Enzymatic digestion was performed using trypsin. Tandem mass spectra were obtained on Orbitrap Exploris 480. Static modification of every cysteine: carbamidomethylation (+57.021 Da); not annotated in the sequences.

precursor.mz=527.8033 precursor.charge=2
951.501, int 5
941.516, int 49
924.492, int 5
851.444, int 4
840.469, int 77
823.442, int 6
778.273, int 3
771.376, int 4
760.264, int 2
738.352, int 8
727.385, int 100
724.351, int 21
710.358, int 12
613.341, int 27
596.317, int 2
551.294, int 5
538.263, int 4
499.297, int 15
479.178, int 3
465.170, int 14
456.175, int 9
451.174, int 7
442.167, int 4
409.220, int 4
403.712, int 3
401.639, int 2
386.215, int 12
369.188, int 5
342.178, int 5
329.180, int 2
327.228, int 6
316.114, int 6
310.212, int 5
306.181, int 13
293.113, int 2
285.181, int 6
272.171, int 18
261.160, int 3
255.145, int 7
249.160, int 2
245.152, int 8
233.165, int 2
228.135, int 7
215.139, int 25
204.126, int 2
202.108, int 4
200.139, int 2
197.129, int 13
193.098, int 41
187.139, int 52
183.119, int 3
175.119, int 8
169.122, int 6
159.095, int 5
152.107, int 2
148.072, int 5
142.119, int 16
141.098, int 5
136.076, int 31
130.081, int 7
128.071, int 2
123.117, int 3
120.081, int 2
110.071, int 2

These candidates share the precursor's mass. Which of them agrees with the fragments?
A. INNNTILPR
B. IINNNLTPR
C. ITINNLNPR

Final answer: C, ITINNLNPR.

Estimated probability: 0.99
What each peak is:
175.119 y1
197.129 b2-H2O
200.139 internal-IN-CO
215.139 b2
228.135 internal-IN
255.145 y2-NH3
272.171 y2
310.212 b3-H2O
329.180 internal-TIN
342.178 internal-INN
369.188 y3-NH3
386.215 y3
499.297 y4
596.317 y5-NH3
613.341 y5
710.358 y6-NH3
727.385 y6
823.442 y7-NH3
840.469 y7
924.492 y8-NH3
941.516 y8